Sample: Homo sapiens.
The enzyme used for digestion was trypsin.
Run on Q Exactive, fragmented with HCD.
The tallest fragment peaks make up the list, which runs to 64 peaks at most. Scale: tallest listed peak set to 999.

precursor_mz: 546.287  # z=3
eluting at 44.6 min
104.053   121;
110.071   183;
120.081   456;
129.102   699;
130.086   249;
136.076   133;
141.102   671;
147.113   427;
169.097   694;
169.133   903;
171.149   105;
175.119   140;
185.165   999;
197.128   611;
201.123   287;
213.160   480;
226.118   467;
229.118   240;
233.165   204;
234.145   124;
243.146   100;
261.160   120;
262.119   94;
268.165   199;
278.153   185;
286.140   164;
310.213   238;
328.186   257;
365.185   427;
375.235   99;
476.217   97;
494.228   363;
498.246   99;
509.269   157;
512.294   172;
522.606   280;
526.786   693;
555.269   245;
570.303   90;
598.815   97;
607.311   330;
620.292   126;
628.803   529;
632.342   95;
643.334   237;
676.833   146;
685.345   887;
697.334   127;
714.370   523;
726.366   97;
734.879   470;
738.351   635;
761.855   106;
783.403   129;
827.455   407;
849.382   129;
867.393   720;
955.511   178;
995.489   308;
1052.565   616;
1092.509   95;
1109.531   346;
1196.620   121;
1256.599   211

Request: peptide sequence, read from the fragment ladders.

The precursor is at m/z 546.287, its charge is 3+, and its neutral mass is 1635.839 Da.

y series, read from the C-terminus, beginning at water plus a proton (19.018):
y1 147.113: +128.095 = K
y2 278.153: +131.040 = M
y3 365.185: +87.032 = S
y4 494.228: +129.043 = E
y5 607.311: +113.083 = L/I
y6 738.351: +131.040 = M
y7 867.393: +129.042 = E
y8 995.489: +128.096 = K
y9 1109.531: +114.042 = N
y10 1256.599: +147.068 = F
End of the y ladder to MH+: 380.25 = a gap of unknown composition

For the b series, read from the N-terminus and start from a proton (1.007):
b2 169.097: +168.090 = tentatively A + P, order unknown
b3 268.165: +99.068 = V

b 268.165 plus y 1256.599 differs from the neutral mass plus two protons by 113.09 = L/I

Sequence with mass gaps: <168.090>VLFNKEMLESMK. L = Leu or Ile.

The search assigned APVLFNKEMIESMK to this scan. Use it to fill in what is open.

The gap of 168.090 is AP, calculated 168.090.
Its calculated mass is 1635.836 Da, and the precursor gives 1635.839.

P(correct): 99%
Peak assignments: [(104.053, "immonium M"), (120.081, "immonium F"), (129.102, "y1-H2O+"), (130.086, "y1-NH3+"), (141.102, "a2+"), (147.113, "y1+"), (169.097, "b2+"), (169.133, "internal PV-CO"), (185.165, "internal VL-CO"), (197.128, "internal PV"), (213.160, "internal VL"), (233.165, "internal LF-CO"), (243.146, "internal NK"), (261.160, "internal LF"), (262.119, "internal FN"), (268.165, "b3+"), (278.153, "y2+"), (310.213, "internal PVL"), (365.185, "y3+"), (476.217, "y4-H2O+"), (494.228, "y4+"), (498.246, "y8++"), (522.606, "y13+++"), (555.269, "y9++"), (607.311, "y5+"), (620.292, "y10-NH3++"), (628.803, "y10++"), (676.833, "y11-NH3++"), (685.345, "y11++"), (726.366, "y12-NH3++"), (734.879, "y12++"), (738.351, "y6+"), (783.403, "y13++"), (849.382, "y7-H2O+"), (867.393, "y7+"), (995.489, "y8+"), (1092.509, "y9-NH3+"), (1109.531, "y9+"), (1256.599, "y10+")]